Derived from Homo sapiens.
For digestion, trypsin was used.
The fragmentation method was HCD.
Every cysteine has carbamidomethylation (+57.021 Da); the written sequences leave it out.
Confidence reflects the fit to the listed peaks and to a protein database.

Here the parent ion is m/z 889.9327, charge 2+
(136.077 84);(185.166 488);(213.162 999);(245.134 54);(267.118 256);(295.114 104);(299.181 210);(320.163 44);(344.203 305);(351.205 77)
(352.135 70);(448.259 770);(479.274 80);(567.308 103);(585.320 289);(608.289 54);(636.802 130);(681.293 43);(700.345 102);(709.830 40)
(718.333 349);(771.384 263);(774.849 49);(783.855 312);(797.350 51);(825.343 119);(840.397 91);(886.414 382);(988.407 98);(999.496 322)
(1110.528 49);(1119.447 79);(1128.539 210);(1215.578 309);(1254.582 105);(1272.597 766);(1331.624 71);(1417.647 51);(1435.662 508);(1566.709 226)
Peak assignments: immonium Y (136.077), a2 (185.166), b2 (213.162), internal LM (245.134), internal MY-CO (267.118), internal MY (295.114), b3 (344.203), y3 (351.205), internal MYG (352.135), y4 (448.259), y5 (585.320), y11 2+ (608.289), y12 2+ (636.802), y6 (700.345), y13 2+ (718.333), y7 (771.384), y14-H2O 2+ (774.849), y14 2+ (783.855), y15 2+ (840.397), y8 (886.414), y9 (999.496), y10-H2O (1110.528), y10 (1128.539), y11 (1215.578), y12-H2O (1254.582), y12 (1272.597), y13-H2O (1417.647), y13 (1435.662), y14 (1566.709)
Interpretation: VLMYGSELDADHPGFK
Chance of being right: 0.99
Mods: none; Chemical formula: C80H119N19O25S; Precursor mass error: +9.2 ppm